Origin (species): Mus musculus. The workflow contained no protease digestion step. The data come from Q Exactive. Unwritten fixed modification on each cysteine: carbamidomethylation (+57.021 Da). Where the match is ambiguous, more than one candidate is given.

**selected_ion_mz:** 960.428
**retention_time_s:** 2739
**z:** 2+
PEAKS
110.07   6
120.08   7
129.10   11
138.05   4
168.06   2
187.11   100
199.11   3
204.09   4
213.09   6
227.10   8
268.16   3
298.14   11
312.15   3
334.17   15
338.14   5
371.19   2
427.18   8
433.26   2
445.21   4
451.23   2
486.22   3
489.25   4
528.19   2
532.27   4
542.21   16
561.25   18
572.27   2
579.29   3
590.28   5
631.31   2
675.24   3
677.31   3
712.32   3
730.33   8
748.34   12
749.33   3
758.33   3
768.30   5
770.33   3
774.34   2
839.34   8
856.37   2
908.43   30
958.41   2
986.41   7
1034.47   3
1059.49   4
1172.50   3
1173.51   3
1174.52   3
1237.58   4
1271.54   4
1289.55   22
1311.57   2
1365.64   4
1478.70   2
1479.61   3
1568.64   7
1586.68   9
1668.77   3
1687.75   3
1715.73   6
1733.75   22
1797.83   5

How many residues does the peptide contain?
Length: 19 residues.

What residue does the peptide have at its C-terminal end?
Alanine (A).

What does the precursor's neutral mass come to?
Neutral mass: 1918.841 Da; formula: (m/z − 1.00728) × 2.

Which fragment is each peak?
- 187.11: y2
- 1733.75: b17
- 1289.55: b13
- 542.21: internal-PDVDD
- 334.17: y3
- 748.34: b8
- 298.14: internal-PEA
- 1586.68: b16
- 227.10: internal-PE
- 427.18: internal-PDVD
- 730.33: b8-H2O
- 120.08: imm(F)
- 213.09: internal-PD
- 1715.73: b17-H2O
- 590.28: b6
- 1271.54: b13-H2O
- 445.21: internal-PEAF
- 1059.49: b11
- 1174.52: b12
- 758.33: b15 2+
- 312.15: internal-PDV
- 199.11: internal-PE-CO
- 1172.50: y11
- 677.31: b7
- 631.31: y6
- 572.27: b6-H2O

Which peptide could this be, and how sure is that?
1. TDKSSASAPDVDDPEAFPA 99%

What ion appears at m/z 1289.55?
m/z 1289.55 is assigned as b13, that is, the first 13 residues (TDKSSASAPDVDD), charge 1+.

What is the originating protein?
SERPINE1 mRNA-binding protein 1 (Serbp1, Q9CY58), residues 387 to 405.

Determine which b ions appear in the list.
b6, b7, b8, b11, b12, b13, b15, b16 and b17.